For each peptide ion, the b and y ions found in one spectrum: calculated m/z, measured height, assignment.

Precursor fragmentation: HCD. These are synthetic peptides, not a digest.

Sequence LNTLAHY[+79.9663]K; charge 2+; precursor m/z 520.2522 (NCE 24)
<pre>
147.113 = 60 y1
228.134 = 569 b2
329.182 = 380 b3
390.142 = 180 y2
406.689 = 260 y6^2
442.266 = 60 b4
463.710 = 769 y7^2
527.201 = 360 y3
598.238 = 709 y4
650.362 = 80 b6
711.323 = 470 y5
812.370 = 999 y6
893.392 = 30 b7
926.413 = 190 y7
</pre>

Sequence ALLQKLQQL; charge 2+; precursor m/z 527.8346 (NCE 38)
<pre>
132.102 = 352 y1
185.128 = 999 b2
260.160 = 197 y2
298.213 = 127 b3
334.229 = 56 b6^2
388.219 = 113 y3
426.271 = 70 b4
629.398 = 422 y5
667.450 = 127 b6
757.457 = 324 y6
795.509 = 84 b7
870.541 = 225 y7
</pre>

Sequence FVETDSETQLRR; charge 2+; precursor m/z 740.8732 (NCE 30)
<pre>
175.119 = 180 y1
247.144 = 190 b2
376.187 = 60 b3
445.246 = 999 y7^2
502.760 = 40 y8^2
553.283 = 290 y9^2
592.261 = 40 b5
617.805 = 150 y10^2
667.339 = 80 y11^2
673.410 = 80 y5
889.485 = 80 y7
1004.512 = 10 y8
1105.560 = 10 y9
1234.602 = 40 y10
1306.627 = 120 b11
</pre>